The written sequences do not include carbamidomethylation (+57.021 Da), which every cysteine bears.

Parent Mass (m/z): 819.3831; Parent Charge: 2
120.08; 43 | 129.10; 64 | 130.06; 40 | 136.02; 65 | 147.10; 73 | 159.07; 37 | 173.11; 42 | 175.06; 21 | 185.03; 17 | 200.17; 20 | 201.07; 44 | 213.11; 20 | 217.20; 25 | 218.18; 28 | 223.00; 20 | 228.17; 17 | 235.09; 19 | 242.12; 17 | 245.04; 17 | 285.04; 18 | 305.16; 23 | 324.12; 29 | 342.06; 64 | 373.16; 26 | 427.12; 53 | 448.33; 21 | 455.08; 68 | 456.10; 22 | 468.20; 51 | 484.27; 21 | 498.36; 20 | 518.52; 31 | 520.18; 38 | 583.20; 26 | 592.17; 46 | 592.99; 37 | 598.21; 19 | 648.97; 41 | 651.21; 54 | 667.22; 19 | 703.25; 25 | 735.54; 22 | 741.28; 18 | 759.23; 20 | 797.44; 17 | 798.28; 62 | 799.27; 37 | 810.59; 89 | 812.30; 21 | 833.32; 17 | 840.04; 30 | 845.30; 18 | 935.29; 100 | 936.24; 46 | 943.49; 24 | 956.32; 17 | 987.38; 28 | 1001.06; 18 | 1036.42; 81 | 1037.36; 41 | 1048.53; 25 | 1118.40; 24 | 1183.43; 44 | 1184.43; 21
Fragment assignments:
  147.10 y1
  218.18 y2
  305.16 y3
  520.18 y5
  651.21 y6
  798.28 y7
  935.29 y8
  468.20 y8^2
  1036.42 y9
  1183.43 y10
  592.17 y10^2
  648.97 y11^2
  213.11 b2
  342.06 b3
  455.08 b4
  703.25 b6
  987.38 b8
  1118.40 b9
  667.22 b11^2
  129.10 y1-18
  583.20 y10-18^2
  324.12 b3-18
  185.03 a2
  427.12 a4
  812.30 a7
  810.59 prec-18^2
  120.08 immonium F
  456.10 b4 iso1
  799.27 y7 iso1
  936.24 y8 iso1
  1037.36 y9 iso1
  1184.43 y10 iso1
Putative peptide: [Gln->pyro-Glu]-QTEIFTHFMTNSAK
Conf.: 0.99
Alternatives: -
Formula: C73H108N18O23S | Monoisotopic mass: 1636.7555 Da | Precursor mass error: -2.4 ppm | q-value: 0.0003 | Source protein: Chromatin-remodeling complex ATPase chain Iswi (Iswi, Q24368) | Protein positions: 53-66 | Taxon: Drosophila melanogaster | Neutral mass: 1636.752 Da | Order not fixed by the main ion series: Q1-T2, T10-N11

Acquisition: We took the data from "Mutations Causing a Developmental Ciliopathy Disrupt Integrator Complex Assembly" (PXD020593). Species in the dataset: Drosophila melanogaster and Homo sapiens. The digesting enzyme was trypsin. The instrument in this experiment was Orbitrap Fusion. MS2 resolution: low (0.5 m/z tolerance).